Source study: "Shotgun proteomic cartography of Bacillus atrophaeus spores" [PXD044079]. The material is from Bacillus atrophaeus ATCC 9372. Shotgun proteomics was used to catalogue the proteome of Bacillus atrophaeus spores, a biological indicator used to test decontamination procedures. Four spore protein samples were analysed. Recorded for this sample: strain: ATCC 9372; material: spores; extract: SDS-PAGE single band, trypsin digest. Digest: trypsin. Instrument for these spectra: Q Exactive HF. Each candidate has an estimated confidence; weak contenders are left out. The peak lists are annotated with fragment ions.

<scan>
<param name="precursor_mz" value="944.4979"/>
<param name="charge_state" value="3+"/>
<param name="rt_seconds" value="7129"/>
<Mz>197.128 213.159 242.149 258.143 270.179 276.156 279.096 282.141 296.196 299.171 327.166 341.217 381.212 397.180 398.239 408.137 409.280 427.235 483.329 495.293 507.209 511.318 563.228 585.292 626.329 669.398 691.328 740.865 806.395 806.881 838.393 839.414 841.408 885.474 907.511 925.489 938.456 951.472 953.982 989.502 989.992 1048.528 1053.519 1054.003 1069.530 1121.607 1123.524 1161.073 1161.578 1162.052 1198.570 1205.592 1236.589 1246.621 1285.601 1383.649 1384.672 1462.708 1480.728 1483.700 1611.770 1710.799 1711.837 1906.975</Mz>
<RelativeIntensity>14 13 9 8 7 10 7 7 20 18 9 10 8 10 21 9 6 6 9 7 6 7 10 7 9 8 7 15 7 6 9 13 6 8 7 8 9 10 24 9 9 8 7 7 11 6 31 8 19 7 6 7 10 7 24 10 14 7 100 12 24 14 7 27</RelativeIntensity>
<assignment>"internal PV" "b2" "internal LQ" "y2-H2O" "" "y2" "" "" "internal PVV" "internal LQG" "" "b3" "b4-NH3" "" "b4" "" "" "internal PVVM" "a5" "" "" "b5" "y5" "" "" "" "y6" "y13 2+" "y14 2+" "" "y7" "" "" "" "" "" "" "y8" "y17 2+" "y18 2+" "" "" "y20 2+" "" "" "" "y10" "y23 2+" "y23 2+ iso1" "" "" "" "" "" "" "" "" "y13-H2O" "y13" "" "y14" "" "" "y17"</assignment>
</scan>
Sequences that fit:
* VLQGIGSAGAAPVVMPFIGDLFKGDDEK, 99%
Calculated monoisotopic mass: 2830.4575 Da | Bond coverage: 15 of 27 | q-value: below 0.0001 | Protein: Multidrug resistance protein (BATR1942_06220, A0ABM5LWE1) | Position in protein: 109-136 | Measured neutral mass: 2830.472 Da